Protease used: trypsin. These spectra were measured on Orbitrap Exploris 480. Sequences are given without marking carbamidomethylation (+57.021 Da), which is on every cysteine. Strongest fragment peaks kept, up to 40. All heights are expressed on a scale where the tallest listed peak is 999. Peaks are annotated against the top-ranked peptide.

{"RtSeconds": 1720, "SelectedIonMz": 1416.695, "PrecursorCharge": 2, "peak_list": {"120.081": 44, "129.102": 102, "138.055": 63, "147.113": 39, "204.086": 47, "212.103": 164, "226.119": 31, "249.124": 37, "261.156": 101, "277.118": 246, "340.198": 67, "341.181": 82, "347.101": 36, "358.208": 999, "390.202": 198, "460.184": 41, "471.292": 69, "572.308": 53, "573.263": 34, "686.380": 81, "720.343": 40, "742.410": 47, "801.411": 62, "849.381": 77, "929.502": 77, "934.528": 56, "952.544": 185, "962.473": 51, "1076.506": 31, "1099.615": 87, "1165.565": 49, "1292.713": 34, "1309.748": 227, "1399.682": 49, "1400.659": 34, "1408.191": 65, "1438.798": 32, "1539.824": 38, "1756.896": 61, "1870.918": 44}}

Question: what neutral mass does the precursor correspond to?
Subtract 1.00728 from the m/z and multiply the result by 2: 2831.375 Da.

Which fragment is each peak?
{"immonium F": 120.081, "y1-H2O": 129.102, "y1": 147.113, "internal PN": 212.103, "a2": 249.124, "y2": 261.156, "b2": 277.118, "y3-H2O": 340.198, "y3-NH3": 341.181, "internal GCE": 347.101, "y3": 358.208, "b3": 390.202, "internal LGCE": 460.184, "y4": 471.292, "y6": 686.380, "b6": 720.343, "y7": 801.411, "b7": 849.381, "y8": 929.502, "b8": 962.473, "b9": 1076.506, "y10": 1099.615, "y21^2+": 1165.565, "y12-NH3": 1292.713, "y12": 1309.748, "parent-NH3^2+": 1408.191, "y13": 1438.798, "y14": 1539.824, "y16": 1756.896, "y17": 1870.918}

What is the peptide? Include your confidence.
FELLGCELNGCTEPLGLKDNTIPNK (high)

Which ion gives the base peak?
At m/z 358.208: y3, corresponding to the last 3 residues (PNK), charge 1+.